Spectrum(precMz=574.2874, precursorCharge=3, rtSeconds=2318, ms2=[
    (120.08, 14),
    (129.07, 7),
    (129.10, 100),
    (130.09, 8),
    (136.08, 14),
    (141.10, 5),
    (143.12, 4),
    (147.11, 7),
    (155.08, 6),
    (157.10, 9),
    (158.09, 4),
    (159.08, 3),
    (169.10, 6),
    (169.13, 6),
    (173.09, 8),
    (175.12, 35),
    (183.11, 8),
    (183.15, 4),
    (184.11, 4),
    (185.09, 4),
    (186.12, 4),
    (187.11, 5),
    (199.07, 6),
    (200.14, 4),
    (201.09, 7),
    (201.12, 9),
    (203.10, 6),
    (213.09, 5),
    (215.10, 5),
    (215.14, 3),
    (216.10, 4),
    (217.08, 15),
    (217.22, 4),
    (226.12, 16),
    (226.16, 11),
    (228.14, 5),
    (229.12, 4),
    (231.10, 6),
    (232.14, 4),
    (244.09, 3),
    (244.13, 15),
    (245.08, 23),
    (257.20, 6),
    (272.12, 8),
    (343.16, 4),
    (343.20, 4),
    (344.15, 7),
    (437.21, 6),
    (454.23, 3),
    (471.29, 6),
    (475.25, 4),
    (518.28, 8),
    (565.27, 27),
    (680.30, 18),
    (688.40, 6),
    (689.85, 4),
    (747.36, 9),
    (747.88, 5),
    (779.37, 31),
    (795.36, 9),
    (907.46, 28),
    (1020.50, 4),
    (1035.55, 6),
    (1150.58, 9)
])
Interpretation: AGVDEVDKKVDQFDR, probability 99%
Modified residues: none
Elemental formula: C73H117N21O27
Precursor mass error: -1.4 ppm
Intensity explained: 39%
Cleavages seen: 11 of 14
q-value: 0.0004
Peak labels:
m/z 175.12: y1
m/z 779.37: y6
m/z 907.46: y7
m/z 565.27: y4
m/z 680.30: y5
m/z 120.08: imm F
m/z 747.36: y12++
m/z 1150.58: y9
m/z 272.12: internal GVD
m/z 518.28: y8++
m/z 344.15: internal VDE
m/z 129.07: b2
m/z 471.29: internal VDKK
m/z 437.21: y3
m/z 1035.55: y8
m/z 228.14: b3
m/z 689.85: y11++
m/z 343.16: b4
m/z 200.14: a3
m/z 158.09: y1-NH3
m/z 454.23: y7++

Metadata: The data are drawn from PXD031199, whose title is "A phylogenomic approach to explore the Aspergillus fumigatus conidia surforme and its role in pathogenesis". The sample: material: conidial surface peptides (trypsin shaving); medium: potato dextrose agar. The protease used was trypsin. Acquired on Q Exactive HF.